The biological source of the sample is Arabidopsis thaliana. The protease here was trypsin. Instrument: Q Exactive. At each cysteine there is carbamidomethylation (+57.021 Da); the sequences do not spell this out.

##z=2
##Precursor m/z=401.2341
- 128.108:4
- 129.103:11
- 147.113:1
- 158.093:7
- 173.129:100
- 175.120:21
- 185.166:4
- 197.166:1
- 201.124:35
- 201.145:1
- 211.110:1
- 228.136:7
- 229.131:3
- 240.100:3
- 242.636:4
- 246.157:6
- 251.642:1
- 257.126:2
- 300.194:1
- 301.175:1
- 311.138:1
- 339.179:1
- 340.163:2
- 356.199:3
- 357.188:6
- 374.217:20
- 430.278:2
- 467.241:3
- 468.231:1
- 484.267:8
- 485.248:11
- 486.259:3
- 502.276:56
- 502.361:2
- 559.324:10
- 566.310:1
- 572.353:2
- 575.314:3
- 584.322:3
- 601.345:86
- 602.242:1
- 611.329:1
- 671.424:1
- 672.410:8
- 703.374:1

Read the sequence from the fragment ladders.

For precursor m/z 401.2341 and charge 2+: neutral mass 800.454 Da.

The y-ion series, read from the C-terminus, with a start of 19.018 (water plus a proton):
y1 175.120: +156.102 = R
y2 246.157: +71.037 = A
y3 374.217: +128.060 = Q
y4 502.276: +128.059 = Q
y5 601.345: +99.069 = V
From the last y ion to the intact peptide (MH+): 200.12 = a gap (could be L/I + S, or T + V, in either order)

b ions: N-terminus first, starting mass one proton (1.007):
b2 201.124: +200.117 = a gap (could be L/I + S, or T + V, in either order)
b3 300.194: +99.070 = V

So far the sequence reads [gap 200.117]VQQAR, with masses in place of the unread parts.

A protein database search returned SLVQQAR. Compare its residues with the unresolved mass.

200.117: SL, 200.116 by calculation
The peptide's calculated mass is 800.450 Da.

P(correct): 99%
Fragment ions: 158.093 = y1-NH3 | 173.129 = a2 | 175.120 = y1 | 201.124 = b2 | 228.136 = int(VQ) | 229.131 = y2-NH3 | 246.157 = y2 | 251.642 = y4++ | 257.126 = int(QQ) | 300.194 = b3 | 301.175 = y5++ | 357.188 = y3-NH3 | 374.217 = y3 | 484.267 = y4-H2O | 485.248 = y4-NH3 | 502.276 = y4 | 584.322 = y5-NH3 | 601.345 = y5